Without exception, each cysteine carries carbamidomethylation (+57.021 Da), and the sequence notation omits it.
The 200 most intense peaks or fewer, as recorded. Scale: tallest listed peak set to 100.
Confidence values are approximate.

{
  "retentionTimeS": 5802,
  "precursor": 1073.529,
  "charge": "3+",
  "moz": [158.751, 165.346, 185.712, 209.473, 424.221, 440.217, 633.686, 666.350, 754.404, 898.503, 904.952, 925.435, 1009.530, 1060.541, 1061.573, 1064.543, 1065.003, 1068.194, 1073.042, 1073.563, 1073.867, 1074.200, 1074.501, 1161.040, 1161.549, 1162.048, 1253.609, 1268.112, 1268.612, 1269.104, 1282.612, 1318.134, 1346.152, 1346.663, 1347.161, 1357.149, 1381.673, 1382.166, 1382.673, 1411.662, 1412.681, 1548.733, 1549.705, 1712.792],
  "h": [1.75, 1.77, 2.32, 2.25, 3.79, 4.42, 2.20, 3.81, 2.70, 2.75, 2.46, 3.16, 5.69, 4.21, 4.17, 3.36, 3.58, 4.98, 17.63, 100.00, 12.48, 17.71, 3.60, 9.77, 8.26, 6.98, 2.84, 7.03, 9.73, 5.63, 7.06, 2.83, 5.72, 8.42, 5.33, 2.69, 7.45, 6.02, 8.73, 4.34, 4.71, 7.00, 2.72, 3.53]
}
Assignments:
1009.53 y9
1282.61 y12
1411.66 y13
1548.73 y14
1161.04 y20^2
1268.11 y22^2
1346.15 y24^2
1381.67 y25^2
898.50 b9
754.40 b14^2
440.22 b4-NH3
666.35 b7-H2O
1161.55 y20^2 isotope
1162.05 y20^2 2nd isotope
1268.61 y22^2 isotope
1269.10 y22^2 2nd isotope
1346.66 y24^2 isotope
1347.16 y24^2 2nd isotope
1382.17 y25^2 isotope
1382.67 y25^2 2nd isotope
Peptide matches:
1. KDNVAGVTLPVFEHYHEGTDSYELTGLAR (prob. 0.90)
Modifications: none
Molecular formula: C143H216N38O47
Theoretical neutral mass: 3217.5680 Da
Matched intensity: 38%
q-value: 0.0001
Precursor neutral mass: 3217.565 Da

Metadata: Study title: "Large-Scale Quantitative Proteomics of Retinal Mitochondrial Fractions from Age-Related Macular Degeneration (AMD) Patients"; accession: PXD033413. Taxon: Homo sapiens. Sample conditions: material: retinal pigment epithelium, organelle-enriched fraction; clinical group: early AMD (Minnesota Grading System stage 2). Digest: trypsin. The mass spectrometer was Orbitrap Fusion Lumos.